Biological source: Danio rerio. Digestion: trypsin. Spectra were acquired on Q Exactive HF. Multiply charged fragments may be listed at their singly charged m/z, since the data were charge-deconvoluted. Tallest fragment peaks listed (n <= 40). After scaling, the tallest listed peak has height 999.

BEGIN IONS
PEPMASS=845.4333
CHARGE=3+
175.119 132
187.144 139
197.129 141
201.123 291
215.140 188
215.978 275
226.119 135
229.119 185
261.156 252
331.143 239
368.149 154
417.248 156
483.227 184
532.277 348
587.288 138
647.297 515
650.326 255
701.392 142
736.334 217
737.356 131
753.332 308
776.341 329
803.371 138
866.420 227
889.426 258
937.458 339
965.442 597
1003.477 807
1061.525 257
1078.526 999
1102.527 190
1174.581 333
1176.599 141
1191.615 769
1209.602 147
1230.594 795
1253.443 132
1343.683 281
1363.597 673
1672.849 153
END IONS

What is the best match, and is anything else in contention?
1. GHLDNISNNLLIGAVNIEN[+0.9840]DGVNK (very strong, 99%)

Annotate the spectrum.
1078.526 is b10, 1003.477 is y9, 1230.594 is y12, 1191.615 is b11, 965.442 is b9, 647.297 is y6, 532.277 is y5, 1174.581 is b11-NH3, 776.341 is y7, 201.123 is internal-IS, 1343.683 is y13, 889.426 is y8, 650.326 is b6, 261.156 is y2, 1102.527 is y10, 229.119 is internal-LD, 483.227 is b9++, 417.248 is y4, 587.288 is y11++, 737.356 is b7